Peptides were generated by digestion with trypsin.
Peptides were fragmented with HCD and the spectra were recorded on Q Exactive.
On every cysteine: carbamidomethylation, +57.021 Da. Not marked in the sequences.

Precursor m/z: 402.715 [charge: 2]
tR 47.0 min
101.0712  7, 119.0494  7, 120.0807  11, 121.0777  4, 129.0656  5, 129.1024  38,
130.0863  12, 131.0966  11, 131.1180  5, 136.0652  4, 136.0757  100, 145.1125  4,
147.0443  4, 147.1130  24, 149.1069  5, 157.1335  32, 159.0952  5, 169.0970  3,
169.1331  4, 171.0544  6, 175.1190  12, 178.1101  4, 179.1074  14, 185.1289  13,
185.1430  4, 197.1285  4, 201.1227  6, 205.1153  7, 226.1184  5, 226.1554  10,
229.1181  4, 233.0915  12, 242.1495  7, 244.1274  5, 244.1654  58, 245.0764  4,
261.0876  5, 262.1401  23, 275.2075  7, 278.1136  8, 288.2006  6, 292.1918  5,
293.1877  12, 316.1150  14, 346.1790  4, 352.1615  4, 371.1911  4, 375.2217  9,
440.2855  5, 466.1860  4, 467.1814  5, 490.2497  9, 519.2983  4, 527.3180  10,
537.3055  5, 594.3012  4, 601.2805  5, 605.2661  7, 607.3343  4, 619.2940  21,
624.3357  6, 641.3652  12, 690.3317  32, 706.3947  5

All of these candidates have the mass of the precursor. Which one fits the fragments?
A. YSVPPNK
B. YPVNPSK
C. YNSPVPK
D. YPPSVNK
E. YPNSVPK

Candidate C.

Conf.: 95%
Fragment matches: 129.1024 -> y1-H2O; 130.0863 -> y1-NH3; 136.0757 -> immonium Y; 147.1130 -> y1; 226.1554 -> y2-H2O; 244.1654 -> y2; 261.0876 -> b2-NH3; 278.1136 -> b2; 440.2855 -> y4; 527.3180 -> y5; 624.3357 -> y6-NH3; 641.3652 -> y6